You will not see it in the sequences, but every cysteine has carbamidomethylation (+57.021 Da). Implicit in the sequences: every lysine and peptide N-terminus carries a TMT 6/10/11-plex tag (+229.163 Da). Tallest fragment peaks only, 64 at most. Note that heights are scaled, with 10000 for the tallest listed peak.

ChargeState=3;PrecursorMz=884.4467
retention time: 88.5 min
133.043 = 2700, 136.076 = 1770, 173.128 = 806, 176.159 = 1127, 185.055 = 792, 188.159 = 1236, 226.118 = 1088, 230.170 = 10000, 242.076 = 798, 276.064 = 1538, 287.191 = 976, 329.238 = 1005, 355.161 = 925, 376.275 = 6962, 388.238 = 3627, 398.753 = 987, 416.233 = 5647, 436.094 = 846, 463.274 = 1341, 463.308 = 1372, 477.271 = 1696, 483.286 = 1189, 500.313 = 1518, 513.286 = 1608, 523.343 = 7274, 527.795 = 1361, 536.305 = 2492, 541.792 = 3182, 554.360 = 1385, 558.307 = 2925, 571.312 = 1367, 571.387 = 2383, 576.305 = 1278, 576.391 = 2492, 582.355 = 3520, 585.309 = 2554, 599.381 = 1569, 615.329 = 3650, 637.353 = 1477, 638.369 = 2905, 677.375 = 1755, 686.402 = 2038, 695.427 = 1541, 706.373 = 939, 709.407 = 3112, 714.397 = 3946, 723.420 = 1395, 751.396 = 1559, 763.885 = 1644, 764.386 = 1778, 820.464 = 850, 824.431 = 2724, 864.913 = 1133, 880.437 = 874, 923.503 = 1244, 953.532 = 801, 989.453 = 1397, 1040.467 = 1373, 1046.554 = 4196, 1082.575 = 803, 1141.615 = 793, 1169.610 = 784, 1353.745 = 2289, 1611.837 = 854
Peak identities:
| m/z | ion |
|---|---|
| 376.275 | y1 +K |
| 523.343 | y2 +F |
| 638.369 | y3 +D |
| 709.407 | y4 +A |
| 824.431 | y5 +D |
| 923.503 | y6 +V |
| 500.313 | b2 +RN |
| 599.381 | b3 +V |
| 953.532 | b6 +PQE |
| 477.271 | b6²⁺ |
| 1082.575 | b7 +E |
| 541.792 | b7²⁺ |
| 1169.610 | b8 +S |
| 585.309 | b8²⁺ |
| 706.373 | b10²⁺ +LE |
| 763.885 | b11²⁺ +D |
| 864.913 | b13²⁺ +SD |
| 483.286 | b2-NH3 |
| 582.355 | b3-NH3 |
| 576.305 | b8-H2O²⁺ |
| 571.387 | a3 |
| 1141.615 | a8 |
| 355.161 | PQE internal |
| 230.170 | cleaved tag |
| 764.386 | b11²⁺ isotope |
Putative IDs:
#1 RNVPQEESLEDSDVDADFK	99%
Mods: only the fixed ones; Chemical formula: C107[13C]8H181N27[15N]2O42; Explained intensity: 47%; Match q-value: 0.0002; From protein: Importin subunit alpha-4 (KPNA3, O00505); Position in protein: 49-67; Organism: Homo sapiens; Precursor neutral mass: 2650.318 Da; Order not shown by the fragments: R1-N2, P4-E6, L9-E10, S12-D13
Probable second peptide in the scan: GEPPLPEEDLSK (2+, m/z 884.99): b2 416.233, y2 463.308, b3 513.286, y3 576.391, b5 723.420, y5 820.464, y7 1046.554, y10 1353.745

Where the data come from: Origin (species): Homo sapiens. Conditions of this sample: strain: KKU-213; material: biliary tract cancer cells; extract: whole proteome. Protein digestion was performed with trypsin. The measurements were made on Q Exactive.